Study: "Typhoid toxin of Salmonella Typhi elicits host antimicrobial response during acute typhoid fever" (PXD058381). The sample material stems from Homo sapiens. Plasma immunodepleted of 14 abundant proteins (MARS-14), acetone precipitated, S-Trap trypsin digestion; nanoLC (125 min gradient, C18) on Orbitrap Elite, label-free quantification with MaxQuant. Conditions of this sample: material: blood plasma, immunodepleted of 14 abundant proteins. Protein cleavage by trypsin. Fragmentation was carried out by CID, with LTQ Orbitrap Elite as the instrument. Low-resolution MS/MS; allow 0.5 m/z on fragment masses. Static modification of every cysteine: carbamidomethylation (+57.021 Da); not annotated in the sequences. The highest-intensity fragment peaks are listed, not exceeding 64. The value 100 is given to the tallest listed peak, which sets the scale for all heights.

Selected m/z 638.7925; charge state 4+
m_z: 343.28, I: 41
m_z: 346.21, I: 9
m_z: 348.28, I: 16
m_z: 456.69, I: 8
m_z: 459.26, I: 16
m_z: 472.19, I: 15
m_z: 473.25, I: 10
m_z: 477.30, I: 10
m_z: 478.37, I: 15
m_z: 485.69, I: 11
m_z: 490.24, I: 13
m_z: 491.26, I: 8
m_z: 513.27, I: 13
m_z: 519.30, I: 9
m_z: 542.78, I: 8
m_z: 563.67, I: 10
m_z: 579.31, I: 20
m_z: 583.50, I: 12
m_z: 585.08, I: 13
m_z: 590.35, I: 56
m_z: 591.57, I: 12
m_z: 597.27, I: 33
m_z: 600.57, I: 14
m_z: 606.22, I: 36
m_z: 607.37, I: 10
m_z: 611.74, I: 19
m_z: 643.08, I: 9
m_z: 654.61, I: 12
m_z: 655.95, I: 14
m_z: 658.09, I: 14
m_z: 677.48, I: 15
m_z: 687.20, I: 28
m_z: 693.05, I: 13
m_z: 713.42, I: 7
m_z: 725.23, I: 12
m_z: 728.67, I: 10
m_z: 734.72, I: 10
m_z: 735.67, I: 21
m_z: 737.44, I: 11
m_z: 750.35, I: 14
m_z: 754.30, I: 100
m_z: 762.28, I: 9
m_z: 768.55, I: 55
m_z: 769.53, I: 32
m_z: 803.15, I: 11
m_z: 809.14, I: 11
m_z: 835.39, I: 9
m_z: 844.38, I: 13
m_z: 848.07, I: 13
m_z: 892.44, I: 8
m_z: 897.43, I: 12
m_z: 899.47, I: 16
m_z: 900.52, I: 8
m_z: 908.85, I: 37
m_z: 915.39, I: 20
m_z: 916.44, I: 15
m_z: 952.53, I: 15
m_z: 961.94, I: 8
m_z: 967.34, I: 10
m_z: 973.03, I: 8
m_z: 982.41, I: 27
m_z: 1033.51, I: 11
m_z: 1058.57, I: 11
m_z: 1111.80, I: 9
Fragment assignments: 348.28: y3 | 459.26: y4-H2O | 477.30: y4 | 590.35: y5 | 606.22: b15³⁺ | 677.48: y11²⁺ | 734.72: y12²⁺ | 737.44: y6 | 754.30: y19³⁺ | 848.07: y14²⁺ | 908.85: b15²⁺
Potential peptides:
  [Formyl]-TYSDHPEKVNKDDEEFIESNK - 35%
  something unlisted - 65%